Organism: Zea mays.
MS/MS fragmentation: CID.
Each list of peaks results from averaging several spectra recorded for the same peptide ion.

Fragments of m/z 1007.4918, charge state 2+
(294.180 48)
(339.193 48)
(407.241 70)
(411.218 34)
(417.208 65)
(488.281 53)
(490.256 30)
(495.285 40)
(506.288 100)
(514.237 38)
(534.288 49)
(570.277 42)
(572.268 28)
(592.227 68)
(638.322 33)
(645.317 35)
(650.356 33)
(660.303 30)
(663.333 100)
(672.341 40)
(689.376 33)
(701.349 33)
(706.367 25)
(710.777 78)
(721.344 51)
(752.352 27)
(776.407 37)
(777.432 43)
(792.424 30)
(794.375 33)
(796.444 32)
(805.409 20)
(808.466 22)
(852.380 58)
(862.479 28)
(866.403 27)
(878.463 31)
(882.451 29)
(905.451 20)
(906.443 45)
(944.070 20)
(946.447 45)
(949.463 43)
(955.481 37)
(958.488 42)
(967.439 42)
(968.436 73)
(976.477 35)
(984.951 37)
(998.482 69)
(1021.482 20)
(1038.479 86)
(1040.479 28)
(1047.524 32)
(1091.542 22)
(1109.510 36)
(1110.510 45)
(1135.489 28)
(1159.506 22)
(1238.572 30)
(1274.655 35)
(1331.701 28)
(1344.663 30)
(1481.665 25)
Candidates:
#1 SFSLVELEAATNDFEVSR	near certain, 99%
Elemental formula: C88H136N22O32; Calculated mass: 2012.9691 Da; Share of listed intensity explained: 35%; Backbone bonds with an ion: 9 of 17
Annotation: b4-H2O (417.208), y4 (490.256), a5 (506.288), b5 (534.288), b6-H2O (645.317), b6 (663.333), y6 (752.352), b7 (776.407), y7 (866.403), b8 (905.451), b9-H2O (958.488), y8 (967.439), b9 (976.477), precursor-H2O²⁺ (998.482), y9 (1038.479), b10 (1047.524), y10 (1109.510), y10+i (1110.510), y11 (1238.572)